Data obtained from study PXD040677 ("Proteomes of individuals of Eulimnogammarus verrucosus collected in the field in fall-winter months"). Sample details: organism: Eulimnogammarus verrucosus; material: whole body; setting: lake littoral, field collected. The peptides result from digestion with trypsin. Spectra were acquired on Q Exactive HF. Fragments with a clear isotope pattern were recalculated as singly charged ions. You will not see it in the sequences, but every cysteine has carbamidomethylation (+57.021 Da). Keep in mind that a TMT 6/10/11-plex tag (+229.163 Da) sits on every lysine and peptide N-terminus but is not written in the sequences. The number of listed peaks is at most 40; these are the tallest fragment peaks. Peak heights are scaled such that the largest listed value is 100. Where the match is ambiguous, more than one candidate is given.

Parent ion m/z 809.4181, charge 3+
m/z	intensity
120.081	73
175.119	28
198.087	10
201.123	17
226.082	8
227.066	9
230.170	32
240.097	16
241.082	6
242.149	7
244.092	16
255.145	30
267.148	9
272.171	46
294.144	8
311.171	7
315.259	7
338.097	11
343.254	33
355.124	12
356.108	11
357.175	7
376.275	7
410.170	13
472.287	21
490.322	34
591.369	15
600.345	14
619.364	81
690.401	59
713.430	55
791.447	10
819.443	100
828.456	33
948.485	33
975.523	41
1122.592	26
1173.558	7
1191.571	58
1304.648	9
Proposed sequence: LFEAEEQDLFFDLQSLPR (99%)
Modified residues: only the fixed ones | Elemental formula: C109[13C]4H169N24[15N]O34 | Precursor error: -1.8 ppm | Backbone bonds with an ion: 15 of 17
Ion assignments:
819.44 b5
619.36 b3
120.08 Imm-F
690.40 b4
1191.57 b8
713.43 y6
272.17 y2
975.52 y8
490.32 b2
828.46 y7
343.25 b1
948.49 b6
230.17 whole tag
255.15 y2-17
175.12 y1
1122.59 y9
472.29 y4
201.12 internal SL
244.09 internal QD
591.37 a3
600.35 y5
410.17 internal FFD
791.45 a5
1304.65 b9
242.15 internal LQ
315.26 a1
1173.56 b8-18
357.18 internal QDL